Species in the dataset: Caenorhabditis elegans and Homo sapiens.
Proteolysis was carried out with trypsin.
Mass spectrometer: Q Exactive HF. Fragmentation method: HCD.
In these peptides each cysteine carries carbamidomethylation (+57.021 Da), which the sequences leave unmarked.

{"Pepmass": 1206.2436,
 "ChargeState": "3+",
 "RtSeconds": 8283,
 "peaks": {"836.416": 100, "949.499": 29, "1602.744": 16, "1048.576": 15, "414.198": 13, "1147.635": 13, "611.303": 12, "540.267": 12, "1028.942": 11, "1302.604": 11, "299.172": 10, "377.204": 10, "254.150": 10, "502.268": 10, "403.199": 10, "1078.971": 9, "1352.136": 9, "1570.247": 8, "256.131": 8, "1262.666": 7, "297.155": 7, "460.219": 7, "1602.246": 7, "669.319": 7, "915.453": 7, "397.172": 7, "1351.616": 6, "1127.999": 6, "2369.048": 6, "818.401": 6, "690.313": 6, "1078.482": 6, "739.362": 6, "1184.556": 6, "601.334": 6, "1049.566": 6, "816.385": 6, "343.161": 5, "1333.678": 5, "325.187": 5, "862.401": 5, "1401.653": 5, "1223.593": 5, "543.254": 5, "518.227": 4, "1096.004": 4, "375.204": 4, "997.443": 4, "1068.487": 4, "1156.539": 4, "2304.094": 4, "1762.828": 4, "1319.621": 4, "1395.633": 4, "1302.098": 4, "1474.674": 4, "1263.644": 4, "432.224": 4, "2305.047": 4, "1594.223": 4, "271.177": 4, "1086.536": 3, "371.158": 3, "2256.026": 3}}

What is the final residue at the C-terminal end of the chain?
Lysine, symbol K.

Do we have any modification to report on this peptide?
Yes, list oxidation on M22.

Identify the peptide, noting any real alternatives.
ANLDPSAFVVYQGHHGDAGAEM[+15.9949]ADVVLPGAAYTEK
Confidence in the match: firm, 99%

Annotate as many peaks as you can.
256.13 is int PSA; 271.18 is a3; 297.16 is y5-H2O^2; 299.17 is b3; 343.16 is int NLD; 371.16 is int DPSA; 377.20 is y3; 397.17 is b4-NH3; 403.20 is int PSAF; 414.20 is b4; 460.22 is int PGAAY; 502.27 is int PSAFV; 540.27 is y4; 601.33 is int PSAFVV; 611.30 is y5; 669.32 is b7; 739.36 is y7; 816.39 is b8; 818.40 is y8-H2O; 836.42 is y8; 915.45 is b9; 949.50 is y9; 1048.58 is y10; 1147.64 is y11; 1156.54 is y23^2; 1262.67 is y12; 1302.10 is y25^2; 1302.60 is y25^2 iso1; 1319.62 is y26-CH4SO^2; 1351.62 is y26^2; 1602.25 is y31^2; 1602.74 is y31^2 iso1